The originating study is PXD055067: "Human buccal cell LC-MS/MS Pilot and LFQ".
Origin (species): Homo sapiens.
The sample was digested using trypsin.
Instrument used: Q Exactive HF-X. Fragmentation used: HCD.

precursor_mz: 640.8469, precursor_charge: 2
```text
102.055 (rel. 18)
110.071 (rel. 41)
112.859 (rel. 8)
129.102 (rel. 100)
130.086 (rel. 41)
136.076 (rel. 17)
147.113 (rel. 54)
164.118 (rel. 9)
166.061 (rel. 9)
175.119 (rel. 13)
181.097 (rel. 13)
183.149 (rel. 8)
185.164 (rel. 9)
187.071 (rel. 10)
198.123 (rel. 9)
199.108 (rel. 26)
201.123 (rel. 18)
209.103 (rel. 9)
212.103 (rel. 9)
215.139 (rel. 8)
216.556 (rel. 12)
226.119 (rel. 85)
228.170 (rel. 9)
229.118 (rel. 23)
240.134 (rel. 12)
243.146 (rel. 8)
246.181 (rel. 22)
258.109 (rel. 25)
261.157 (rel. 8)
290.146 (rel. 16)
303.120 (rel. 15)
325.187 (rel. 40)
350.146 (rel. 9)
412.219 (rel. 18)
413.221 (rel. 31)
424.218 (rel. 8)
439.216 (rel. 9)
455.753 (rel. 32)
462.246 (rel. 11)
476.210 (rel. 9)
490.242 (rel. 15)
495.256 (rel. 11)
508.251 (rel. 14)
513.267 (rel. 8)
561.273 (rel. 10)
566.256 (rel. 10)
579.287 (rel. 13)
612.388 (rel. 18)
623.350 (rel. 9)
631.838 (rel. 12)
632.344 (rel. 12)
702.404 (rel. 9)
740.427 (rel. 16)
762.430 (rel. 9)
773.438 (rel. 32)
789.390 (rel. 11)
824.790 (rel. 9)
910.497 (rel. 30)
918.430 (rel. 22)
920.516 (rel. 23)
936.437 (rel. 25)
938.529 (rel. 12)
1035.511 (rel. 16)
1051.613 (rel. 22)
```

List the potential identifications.
EGAIHAVEEVVK (prob. 99%)

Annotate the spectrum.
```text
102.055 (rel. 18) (a1)
110.071 (rel. 41) (Imm-H)
112.859 (rel. 8) (unassigned)
129.102 (rel. 100) (y1-H2O)
130.086 (rel. 41) (y1-NH3)
136.076 (rel. 17) (unassigned)
147.113 (rel. 54) (y1)
164.118 (rel. 9) (unassigned)
166.061 (rel. 9) (unassigned)
175.119 (rel. 13) (unassigned)
181.097 (rel. 13) (unassigned)
183.149 (rel. 8) (unassigned)
185.164 (rel. 9) (unassigned)
187.071 (rel. 10) (b2)
198.123 (rel. 9) (unassigned)
199.108 (rel. 26) (unassigned)
201.123 (rel. 18) (internal-VE-CO)
209.103 (rel. 9) (internal-HA)
212.103 (rel. 9) (unassigned)
215.139 (rel. 8) (unassigned)
216.556 (rel. 12) (unassigned)
226.119 (rel. 85) (unassigned)
228.170 (rel. 9) (y2-H2O)
229.118 (rel. 23) (internal-VE)
240.134 (rel. 12) (unassigned)
243.146 (rel. 8) (unassigned)
246.181 (rel. 22) (y2)
258.109 (rel. 25) (b3)
261.157 (rel. 8) (unassigned)
290.146 (rel. 16) (b6^2+)
303.120 (rel. 15) (unassigned)
325.187 (rel. 40) (unassigned)
350.146 (rel. 9) (unassigned)
412.219 (rel. 18) (unassigned)
413.221 (rel. 31) (unassigned)
424.218 (rel. 8) (unassigned)
439.216 (rel. 9) (unassigned)
455.753 (rel. 32) (y8^2+)
462.246 (rel. 11) (unassigned)
476.210 (rel. 9) (unassigned)
490.242 (rel. 15) (b5-H2O)
495.256 (rel. 11) (unassigned)
508.251 (rel. 14) (b5)
513.267 (rel. 8) (unassigned)
561.273 (rel. 10) (b6-H2O)
566.256 (rel. 10) (unassigned)
579.287 (rel. 13) (b6)
612.388 (rel. 18) (unassigned)
623.350 (rel. 9) (unassigned)
631.838 (rel. 12) (prec-H2O^2+)
632.344 (rel. 12) (prec-H2O^2+ 13C)
702.404 (rel. 9) (y6)
740.427 (rel. 16) (unassigned)
762.430 (rel. 9) (unassigned)
773.438 (rel. 32) (y7)
789.390 (rel. 11) (b8-H2O)
824.790 (rel. 9) (unassigned)
910.497 (rel. 30) (y8)
918.430 (rel. 22) (b9-H2O)
920.516 (rel. 23) (unassigned)
936.437 (rel. 25) (b9)
938.529 (rel. 12) (unassigned)
1035.511 (rel. 16) (b10)
1051.613 (rel. 22) (unassigned)
```

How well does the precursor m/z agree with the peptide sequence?
The theoretical value, m/z 640.8459, yields a relative error of +1.6 ppm.

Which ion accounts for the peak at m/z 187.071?
The peak at m/z 187.071 belongs to b2, i.e. the first 2 residues (EG), charge 1+.

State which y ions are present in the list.
y1, y2, y6, y7 and y8.

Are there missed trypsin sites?
None present.